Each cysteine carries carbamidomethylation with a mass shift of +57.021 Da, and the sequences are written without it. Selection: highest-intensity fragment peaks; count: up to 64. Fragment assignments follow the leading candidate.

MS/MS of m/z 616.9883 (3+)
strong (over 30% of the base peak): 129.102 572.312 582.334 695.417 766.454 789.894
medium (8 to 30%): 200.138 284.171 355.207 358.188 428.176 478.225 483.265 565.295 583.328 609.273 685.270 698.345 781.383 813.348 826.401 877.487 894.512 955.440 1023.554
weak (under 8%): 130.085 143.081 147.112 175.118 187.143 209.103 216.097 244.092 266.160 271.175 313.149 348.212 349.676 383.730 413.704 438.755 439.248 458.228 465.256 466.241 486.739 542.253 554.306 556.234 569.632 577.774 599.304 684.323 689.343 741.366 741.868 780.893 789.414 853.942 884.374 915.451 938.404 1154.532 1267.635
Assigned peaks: 147.112 = y1 +K, 284.171 = y2 +H, 355.207 = y3 +A, 483.265 = y4 +Q, 582.334 = y5 +V, 695.417 = y6 +L, 348.212 = y6²⁺, 766.454 = y7 +A, 383.730 = y7²⁺, 894.512 = y8 +Q, 1023.554 = y9 +E, 741.366 = y13²⁺, 789.894 = y14²⁺ +P, 853.942 = y15²⁺ +K, 569.632 = y15³⁺, 143.081 = b2 +AA, 271.175 = b3 +K, 698.345 = b7, 349.676 = b7²⁺, 826.401 = b8 +Q, 413.704 = b8²⁺, 955.440 = b9 +E, 478.225 = b9²⁺, 542.253 = b10²⁺ +Q, 1154.532 = b11 +A, 577.774 = b11²⁺, 129.102 = y1-H2O, 130.085 = y1-NH3, 266.160 = y2-H2O, 465.256 = y4-H2O, 466.241 = y4-NH3, 877.487 = y8-NH3, 439.248 = y8-NH3²⁺, 689.343 = y12-NH3²⁺, 780.893 = y14-H2O²⁺, 781.383 = y14-NH3²⁺, 200.138 = AK internal, 209.103 = AH internal, 216.097 = SQ internal, 244.092 = QD internal, 313.149 = PSQ internal, 428.176 = PSQD internal, 556.234 = PSQDQ internal, 741.868 = y13²⁺ iso1
Ranked matches:
  AAKPSQDQEQALVQAHK, probability 99%
Formula: C78H129N25O27
Calculated mass: 1847.9490 Da
Intensity explained: 77%
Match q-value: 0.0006
Neutral mass: 1847.943 Da
Order not shown by the fragments: S5-D7

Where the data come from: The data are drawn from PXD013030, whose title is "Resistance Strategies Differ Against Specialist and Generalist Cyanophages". The sample: organism: Synechococcus; treatment: cyanophage infection. The enzyme used for digestion was trypsin. For these measurements the instrument was Q Exactive and fragmentation was done by HCD.